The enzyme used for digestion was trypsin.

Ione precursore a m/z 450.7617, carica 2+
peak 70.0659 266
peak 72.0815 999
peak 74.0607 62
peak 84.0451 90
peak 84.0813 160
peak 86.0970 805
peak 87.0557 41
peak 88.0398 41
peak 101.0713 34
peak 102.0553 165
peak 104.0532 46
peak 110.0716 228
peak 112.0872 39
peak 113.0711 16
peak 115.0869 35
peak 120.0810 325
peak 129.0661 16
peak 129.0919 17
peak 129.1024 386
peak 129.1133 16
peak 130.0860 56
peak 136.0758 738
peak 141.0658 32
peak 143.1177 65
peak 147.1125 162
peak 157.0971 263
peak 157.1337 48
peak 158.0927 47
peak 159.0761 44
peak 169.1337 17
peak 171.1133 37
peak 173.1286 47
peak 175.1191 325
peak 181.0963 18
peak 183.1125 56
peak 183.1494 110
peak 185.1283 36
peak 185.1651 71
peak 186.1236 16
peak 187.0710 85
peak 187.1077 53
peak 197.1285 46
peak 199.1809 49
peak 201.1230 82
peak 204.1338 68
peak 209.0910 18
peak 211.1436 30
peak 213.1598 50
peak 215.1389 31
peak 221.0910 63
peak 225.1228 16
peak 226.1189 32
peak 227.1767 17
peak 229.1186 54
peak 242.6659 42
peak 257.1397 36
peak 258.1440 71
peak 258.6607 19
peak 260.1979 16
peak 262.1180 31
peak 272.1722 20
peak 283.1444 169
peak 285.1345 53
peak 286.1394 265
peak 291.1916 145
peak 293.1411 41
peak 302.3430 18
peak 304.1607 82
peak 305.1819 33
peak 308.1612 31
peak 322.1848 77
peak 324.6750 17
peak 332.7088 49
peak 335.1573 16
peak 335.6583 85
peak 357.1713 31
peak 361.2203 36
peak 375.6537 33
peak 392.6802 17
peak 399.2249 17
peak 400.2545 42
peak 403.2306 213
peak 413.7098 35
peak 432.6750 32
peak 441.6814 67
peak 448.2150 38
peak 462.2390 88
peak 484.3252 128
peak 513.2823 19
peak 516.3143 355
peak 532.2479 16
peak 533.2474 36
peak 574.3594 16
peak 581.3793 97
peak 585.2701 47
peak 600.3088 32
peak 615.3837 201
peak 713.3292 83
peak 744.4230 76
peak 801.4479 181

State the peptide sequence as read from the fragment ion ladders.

A precursor at m/z 450.7617 with charge 2+ means a neutral mass of 899.509 Da.

The y-ion series, read from the C-terminus, with a start of 19.018 (water plus a proton):
y1 175.1191: +156.1013 = R
y2 304.1607: +129.0416 = E
y3 403.2306: +99.0699 = V
y4 516.3143: +113.0837 = L/I
y5 615.3837: +99.0694 = V
y6 744.4230: +129.0393 = E
y7 801.4479: +57.0249 = G
Subtract the last y ion from the whole peptide (MH+): 99.07 = V

b ladder from the N-terminus, baseline proton = 1.007:
b 157.0971: +156.0898 = a gap (could be R, or G + V, in either order)
b 286.1394: +129.0423 = E

The peptide in the match is VGEVLVER, at 899.508 Da by calculation. Caveat: nothing in these steps tells L from I.

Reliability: confident
Annotated peaks:
y(1) 175.1191
y(2) 304.1607
y(3) 403.2306
y(4) 516.3143
y(4)^2 258.6607
y(5) 615.3837
y(6) 744.4230
y(7) 801.4479
b(2) 157.0971
b(3) 286.1394
y(1)-17 158.0927
a(2) 129.1024
a(3) 258.1440
int GE-28 159.0761
int VL-28 185.1651
int GE 187.0710
int EV-28 201.1230
int VL 213.1598
int EV 229.1186
int GEVL 399.2249
imm(V) 72.0815
imm(E-18) 84.0451
imm(L/I) 86.0970
imm(E) 102.0553
imm(R-17) 112.0872
imm(R) 129.1133